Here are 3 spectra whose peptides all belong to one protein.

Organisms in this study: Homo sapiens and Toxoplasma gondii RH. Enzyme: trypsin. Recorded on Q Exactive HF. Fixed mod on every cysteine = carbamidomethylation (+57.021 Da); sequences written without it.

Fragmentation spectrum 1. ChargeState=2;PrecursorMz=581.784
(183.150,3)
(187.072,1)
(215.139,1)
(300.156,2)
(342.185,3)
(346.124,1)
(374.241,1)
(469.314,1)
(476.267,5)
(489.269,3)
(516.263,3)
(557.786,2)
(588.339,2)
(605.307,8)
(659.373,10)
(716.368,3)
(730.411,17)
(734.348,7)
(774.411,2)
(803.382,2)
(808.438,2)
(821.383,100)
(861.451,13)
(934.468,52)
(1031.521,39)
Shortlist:
- MPISEEMLGR, probability 99%
Fragment matches:
(183.150,3) [unassigned]
(187.072,1) [unassigned]
(215.139,1) [unassigned]
(300.156,2) [unassigned]
(342.185,3) [b3]
(346.124,1) [SEE internal]
(374.241,1) [unassigned]
(469.314,1) [unassigned]
(476.267,5) [y4]
(489.269,3) [unassigned]
(516.263,3) [y9++]
(557.786,2) [unassigned]
(588.339,2) [unassigned]
(605.307,8) [y5]
(659.373,10) [unassigned]
(716.368,3) [unassigned]
(730.411,17) [unassigned]
(734.348,7) [y6]
(774.411,2) [unassigned]
(803.382,2) [unassigned]
(808.438,2) [unassigned]
(821.383,100) [y7]
(861.451,13) [unassigned]
(934.468,52) [y8]
(1031.521,39) [y9]
Further peaks fit a co-eluting peptide: GEIMAAVDNIK, 2+, precursor 580.80. Ions: b2 (187.072), b3 (300.156), y3 (374.241), y4 (489.269), y5 (588.339), y6 (659.373), y7 (730.411), y8 (861.451)

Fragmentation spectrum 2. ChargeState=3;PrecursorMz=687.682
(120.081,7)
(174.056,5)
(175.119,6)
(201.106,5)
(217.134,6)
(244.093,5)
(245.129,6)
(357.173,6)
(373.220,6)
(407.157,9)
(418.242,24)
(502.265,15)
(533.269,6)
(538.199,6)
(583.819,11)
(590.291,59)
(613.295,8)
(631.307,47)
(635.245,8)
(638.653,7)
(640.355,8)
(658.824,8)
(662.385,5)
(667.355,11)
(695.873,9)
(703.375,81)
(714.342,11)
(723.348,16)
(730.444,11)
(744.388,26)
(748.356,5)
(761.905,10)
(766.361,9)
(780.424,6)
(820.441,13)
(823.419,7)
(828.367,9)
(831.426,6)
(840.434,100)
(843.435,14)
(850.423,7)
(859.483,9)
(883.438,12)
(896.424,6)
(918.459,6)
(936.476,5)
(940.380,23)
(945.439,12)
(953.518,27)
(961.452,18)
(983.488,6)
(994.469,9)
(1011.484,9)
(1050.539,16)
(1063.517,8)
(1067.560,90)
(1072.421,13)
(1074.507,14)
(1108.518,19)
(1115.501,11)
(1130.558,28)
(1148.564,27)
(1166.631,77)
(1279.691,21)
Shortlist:
- FPMYNEIVNIHLGDGSVR, probability 99%
Fragment matches:
(120.081,7) [imm F]
(174.056,5) [unassigned]
(175.119,6) [y1]
(201.106,5) [unassigned]
(217.134,6) [a2]
(244.093,5) [NE internal]
(245.129,6) [b2]
(357.173,6) [unassigned]
(373.220,6) [unassigned]
(407.157,9) [YNE internal]
(418.242,24) [y4]
(502.265,15) [unassigned]
(533.269,6) [y5]
(538.199,6) [MYNE internal]
(583.819,11) [y11++]
(590.291,59) [y6]
(613.295,8) [unassigned]
(631.307,47) [unassigned]
(635.245,8) [unassigned]
(638.653,7) [y17+++]
(640.355,8) [y12++]
(658.824,8) [unassigned]
(662.385,5) [unassigned]
(667.355,11) [unassigned]
(695.873,9) [y13-H2O++]
(703.375,81) [y7]
(714.342,11) [unassigned]
(723.348,16) [unassigned]
(730.444,11) [unassigned]
(744.388,26) [unassigned]
(748.356,5) [unassigned]
(761.905,10) [y14++]
(766.361,9) [unassigned]
(780.424,6) [unassigned]
(820.441,13) [unassigned]
(823.419,7) [unassigned]
(828.367,9) [unassigned]
(831.426,6) [unassigned]
(840.434,100) [y8]
(843.435,14) [y15++]
(850.423,7) [unassigned]
(859.483,9) [unassigned]
(883.438,12) [unassigned]
(896.424,6) [unassigned]
(918.459,6) [unassigned]
(936.476,5) [unassigned]
(940.380,23) [unassigned]
(945.439,12) [unassigned]
(953.518,27) [y9]
(961.452,18) [unassigned]
(983.488,6) [unassigned]
(994.469,9) [b8]
(1011.484,9) [unassigned]
(1050.539,16) [y10-NH3]
(1063.517,8) [unassigned]
(1067.560,90) [y10]
(1072.421,13) [unassigned]
(1074.507,14) [unassigned]
(1108.518,19) [b9]
(1115.501,11) [unassigned]
(1130.558,28) [unassigned]
(1148.564,27) [unassigned]
(1166.631,77) [y11]
(1279.691,21) [unassigned]

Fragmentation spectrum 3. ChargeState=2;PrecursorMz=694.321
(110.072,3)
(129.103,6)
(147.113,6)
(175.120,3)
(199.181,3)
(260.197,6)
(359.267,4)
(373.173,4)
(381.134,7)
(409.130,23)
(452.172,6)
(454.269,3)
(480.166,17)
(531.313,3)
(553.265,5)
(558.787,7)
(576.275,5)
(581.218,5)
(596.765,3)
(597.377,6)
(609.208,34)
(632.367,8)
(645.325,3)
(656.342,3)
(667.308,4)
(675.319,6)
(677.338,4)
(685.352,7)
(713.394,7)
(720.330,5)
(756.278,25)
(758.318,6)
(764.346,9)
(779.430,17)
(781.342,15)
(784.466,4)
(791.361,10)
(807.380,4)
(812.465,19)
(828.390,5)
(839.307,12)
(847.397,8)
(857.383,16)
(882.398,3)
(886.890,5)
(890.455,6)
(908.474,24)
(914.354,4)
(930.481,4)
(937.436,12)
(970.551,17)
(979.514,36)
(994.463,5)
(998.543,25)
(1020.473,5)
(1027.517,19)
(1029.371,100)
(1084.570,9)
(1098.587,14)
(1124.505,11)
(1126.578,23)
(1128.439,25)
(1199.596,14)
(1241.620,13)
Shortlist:
- (pyro)-QCHAEFTGDVLK, probability 99%
Fragment matches:
(110.072,3) [imm H]
(129.103,6) [y1-H2O]
(147.113,6) [y1]
(175.120,3) [unassigned]
(199.181,3) [unassigned]
(260.197,6) [y2]
(359.267,4) [y3]
(373.173,4) [TGDV internal]
(381.134,7) [a3]
(409.130,23) [b3]
(452.172,6) [a4]
(454.269,3) [unassigned]
(480.166,17) [b4]
(531.313,3) [y5]
(553.265,5) [unassigned]
(558.787,7) [y10++]
(576.275,5) [unassigned]
(581.218,5) [a5]
(596.765,3) [unassigned]
(597.377,6) [unassigned]
(609.208,34) [b5]
(632.367,8) [y6]
(645.325,3) [unassigned]
(656.342,3) [unassigned]
(667.308,4) [unassigned]
(675.319,6) [unassigned]
(677.338,4) [unassigned]
(685.352,7) [unassigned]
(713.394,7) [unassigned]
(720.330,5) [unassigned]
(756.278,25) [b6]
(758.318,6) [unassigned]
(764.346,9) [unassigned]
(779.430,17) [y7]
(781.342,15) [unassigned]
(784.466,4) [unassigned]
(791.361,10) [unassigned]
(807.380,4) [unassigned]
(812.465,19) [unassigned]
(828.390,5) [unassigned]
(839.307,12) [b7-H2O]
(847.397,8) [unassigned]
(857.383,16) [unassigned]
(882.398,3) [unassigned]
(886.890,5) [unassigned]
(890.455,6) [y8-H2O]
(908.474,24) [y8]
(914.354,4) [b8]
(930.481,4) [unassigned]
(937.436,12) [unassigned]
(970.551,17) [unassigned]
(979.514,36) [y9]
(994.463,5) [unassigned]
(998.543,25) [unassigned]
(1020.473,5) [unassigned]
(1027.517,19) [unassigned]
(1029.371,100) [b9]
(1084.570,9) [unassigned]
(1098.587,14) [unassigned]
(1124.505,11) [unassigned]
(1126.578,23) [unassigned]
(1128.439,25) [b10]
(1199.596,14) [unassigned]
(1241.620,13) [unassigned]

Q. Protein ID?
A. Vacuolar proton pump subunit B (BN1205_070070, B9PQR4, Toxoplasma gondii).

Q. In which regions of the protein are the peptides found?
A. FPMYNEIVNIHLGDGSVR (48-65), QCHAEFTGDVLK (92-103), MPISEEMLGR (104-113).

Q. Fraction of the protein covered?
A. Residues covered: 40; residues in the protein: 505; coverage: 8%.